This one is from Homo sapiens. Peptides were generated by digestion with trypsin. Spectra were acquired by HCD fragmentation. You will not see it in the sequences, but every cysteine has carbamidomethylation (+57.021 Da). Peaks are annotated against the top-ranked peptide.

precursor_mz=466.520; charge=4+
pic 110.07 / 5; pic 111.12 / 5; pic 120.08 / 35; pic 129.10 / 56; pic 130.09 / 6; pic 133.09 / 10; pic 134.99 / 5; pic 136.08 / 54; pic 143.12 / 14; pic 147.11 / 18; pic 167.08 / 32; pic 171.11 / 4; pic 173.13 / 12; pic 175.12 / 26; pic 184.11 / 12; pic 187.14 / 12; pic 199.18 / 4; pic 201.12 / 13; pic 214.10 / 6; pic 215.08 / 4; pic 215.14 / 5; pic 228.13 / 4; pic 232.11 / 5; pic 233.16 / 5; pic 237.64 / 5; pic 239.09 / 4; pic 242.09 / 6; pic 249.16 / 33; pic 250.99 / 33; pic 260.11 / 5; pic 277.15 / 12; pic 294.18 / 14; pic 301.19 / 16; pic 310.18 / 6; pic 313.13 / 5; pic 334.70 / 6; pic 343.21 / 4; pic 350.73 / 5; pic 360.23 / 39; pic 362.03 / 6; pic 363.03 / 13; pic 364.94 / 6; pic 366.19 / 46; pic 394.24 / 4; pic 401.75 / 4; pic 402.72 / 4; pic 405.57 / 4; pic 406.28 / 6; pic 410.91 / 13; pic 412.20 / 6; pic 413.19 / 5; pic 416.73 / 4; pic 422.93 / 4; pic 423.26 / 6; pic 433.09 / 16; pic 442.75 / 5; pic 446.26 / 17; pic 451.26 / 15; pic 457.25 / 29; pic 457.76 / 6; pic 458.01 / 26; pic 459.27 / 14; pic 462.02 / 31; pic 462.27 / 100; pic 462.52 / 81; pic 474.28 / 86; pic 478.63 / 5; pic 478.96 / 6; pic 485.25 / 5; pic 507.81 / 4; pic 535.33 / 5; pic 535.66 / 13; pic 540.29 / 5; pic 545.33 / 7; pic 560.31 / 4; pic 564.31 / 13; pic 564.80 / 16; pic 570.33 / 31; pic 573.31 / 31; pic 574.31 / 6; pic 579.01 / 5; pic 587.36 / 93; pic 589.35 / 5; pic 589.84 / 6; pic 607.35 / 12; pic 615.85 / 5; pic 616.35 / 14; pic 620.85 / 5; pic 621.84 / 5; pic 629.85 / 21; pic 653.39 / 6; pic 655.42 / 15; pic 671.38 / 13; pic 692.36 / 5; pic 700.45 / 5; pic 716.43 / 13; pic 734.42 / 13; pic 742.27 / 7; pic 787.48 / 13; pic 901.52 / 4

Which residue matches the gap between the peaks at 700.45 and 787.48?
The step is 87.03; serine (S) has residue mass 87.03 and matches it.

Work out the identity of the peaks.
{"immonium Y": 136.08, "int. AV-CO": 143.12, "int. AV": 171.11, "int. SI-CO": 173.13, "y1": 175.12, "int. SI": 201.12, "int. LN": 228.13, "a2": 232.11, "y4 2+": 237.64, "b2-H2O": 242.09, "int. YL-CO": 249.16, "b2": 260.11, "int. YL": 277.15, "y5 2+": 294.18, "b3-H2O": 313.13, "b6-H2O 2+": 334.70, "y3-NH3": 343.21, "y6 2+": 350.73, "y3": 360.23, "y7 2+": 394.24, "y14 4+": 401.75, "b4-H2O": 412.20, "b4-NH3": 413.19, "b7-NH3 2+": 416.73, "y8-NH3 2+": 442.75, "y8 2+": 451.26, "y4-NH3": 457.25, "parent-H2O 4+": 462.02, "parent-NH3 4+": 462.27, "parent-NH3 4+ isotope": 462.52, "y4": 474.28, "y12 3+": 478.63, "y12 3+ isotope": 478.96, "y9 2+": 507.81, "y14 3+": 535.33, "b5-H2O": 540.29, "y5-NH3": 570.33, "b10-H2O 2+": 573.31, "y15 3+": 579.01, "y5": 587.36, "b11-H2O 2+": 629.85, "y11 2+": 653.39, "y6": 700.45, "y7": 787.48, "y8": 901.52}

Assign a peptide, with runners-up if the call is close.
QMAVKKYLNSILNGKR
Probability correct: 0.99